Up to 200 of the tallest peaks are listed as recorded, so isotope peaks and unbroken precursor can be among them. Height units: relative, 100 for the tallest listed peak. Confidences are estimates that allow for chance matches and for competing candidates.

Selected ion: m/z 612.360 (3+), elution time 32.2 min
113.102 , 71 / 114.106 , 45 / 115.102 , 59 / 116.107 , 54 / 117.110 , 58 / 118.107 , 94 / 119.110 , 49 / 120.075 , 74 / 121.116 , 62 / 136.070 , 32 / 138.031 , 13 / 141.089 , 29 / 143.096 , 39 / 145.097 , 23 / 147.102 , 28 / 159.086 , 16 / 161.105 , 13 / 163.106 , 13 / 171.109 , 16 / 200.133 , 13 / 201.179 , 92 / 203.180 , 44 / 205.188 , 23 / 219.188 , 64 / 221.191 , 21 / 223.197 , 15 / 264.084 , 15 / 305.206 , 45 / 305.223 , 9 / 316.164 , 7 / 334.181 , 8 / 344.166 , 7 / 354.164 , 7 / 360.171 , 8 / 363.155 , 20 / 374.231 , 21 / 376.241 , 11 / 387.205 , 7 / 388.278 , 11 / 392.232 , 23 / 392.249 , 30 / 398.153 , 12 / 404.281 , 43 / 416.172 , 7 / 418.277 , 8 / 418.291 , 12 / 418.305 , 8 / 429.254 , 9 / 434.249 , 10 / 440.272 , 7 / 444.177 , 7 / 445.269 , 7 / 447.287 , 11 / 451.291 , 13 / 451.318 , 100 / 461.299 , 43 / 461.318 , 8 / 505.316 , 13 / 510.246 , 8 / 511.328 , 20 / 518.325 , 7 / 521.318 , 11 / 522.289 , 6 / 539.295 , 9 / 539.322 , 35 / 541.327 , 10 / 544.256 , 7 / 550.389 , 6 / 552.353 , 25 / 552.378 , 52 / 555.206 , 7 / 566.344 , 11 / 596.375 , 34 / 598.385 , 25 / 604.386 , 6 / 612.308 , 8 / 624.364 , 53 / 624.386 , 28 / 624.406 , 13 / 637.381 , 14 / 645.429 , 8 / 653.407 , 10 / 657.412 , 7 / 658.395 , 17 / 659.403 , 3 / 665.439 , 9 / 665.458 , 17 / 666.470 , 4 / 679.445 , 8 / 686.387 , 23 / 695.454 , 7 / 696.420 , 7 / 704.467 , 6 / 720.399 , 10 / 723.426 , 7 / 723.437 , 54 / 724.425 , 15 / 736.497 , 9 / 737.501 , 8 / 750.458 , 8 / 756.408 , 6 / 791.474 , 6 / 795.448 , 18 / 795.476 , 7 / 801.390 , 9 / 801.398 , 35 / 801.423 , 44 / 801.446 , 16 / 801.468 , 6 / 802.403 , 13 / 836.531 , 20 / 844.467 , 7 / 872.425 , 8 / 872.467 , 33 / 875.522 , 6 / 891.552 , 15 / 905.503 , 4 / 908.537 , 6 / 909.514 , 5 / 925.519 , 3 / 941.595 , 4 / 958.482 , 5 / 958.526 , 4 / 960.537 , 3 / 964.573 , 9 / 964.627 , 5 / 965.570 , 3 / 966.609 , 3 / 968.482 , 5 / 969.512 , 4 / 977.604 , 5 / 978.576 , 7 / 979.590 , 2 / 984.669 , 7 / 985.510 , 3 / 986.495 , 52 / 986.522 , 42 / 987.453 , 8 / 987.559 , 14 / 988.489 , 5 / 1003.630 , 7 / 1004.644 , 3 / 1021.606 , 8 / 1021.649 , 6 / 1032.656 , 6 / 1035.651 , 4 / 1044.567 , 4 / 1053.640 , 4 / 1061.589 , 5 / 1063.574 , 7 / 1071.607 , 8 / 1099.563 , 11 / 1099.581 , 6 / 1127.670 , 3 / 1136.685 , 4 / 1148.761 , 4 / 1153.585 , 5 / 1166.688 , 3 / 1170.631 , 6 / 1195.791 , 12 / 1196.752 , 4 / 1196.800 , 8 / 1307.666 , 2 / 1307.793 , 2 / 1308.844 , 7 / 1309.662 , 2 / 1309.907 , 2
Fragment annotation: 451.318 = y1, 552.378 = y2, 665.458 = y3, 736.497 = y4, 392.249 = b1, 539.322 = b2, 686.387 = b3, 801.398 = b4, 872.467 = b5, 986.495 = b6, 1099.563 = b7, 1170.631 = b8, 566.344 = y8-H2O++, 968.482 = b6-H2O, 1153.585 = b8-NH3, 511.328 = a2, 658.395 = a3, 113.102 = tag reporter, 114.106 = tag reporter, 115.102 = tag reporter, 116.107 = tag reporter, 117.110 = tag reporter, 118.107 = tag reporter, 119.110 = tag reporter, 121.116 = tag reporter, 659.403 = a3 isotope, 737.501 = y4 isotope
Likeliest peptide: [+304.2054]-SFFDANLALTK[+304.2054]
How sure: high, 99%
Backbone bonds with an ion: 10 of 10 | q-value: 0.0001 | Neutral mass: 1834.058 Da | Stretches of unproven order: none

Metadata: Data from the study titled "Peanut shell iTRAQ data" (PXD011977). Organism(s): Arachis hypogaea. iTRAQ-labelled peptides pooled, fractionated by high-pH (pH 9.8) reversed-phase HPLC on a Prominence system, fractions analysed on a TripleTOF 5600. The peptides result from digestion with trypsin. Spectrometer: TripleTOF 5600.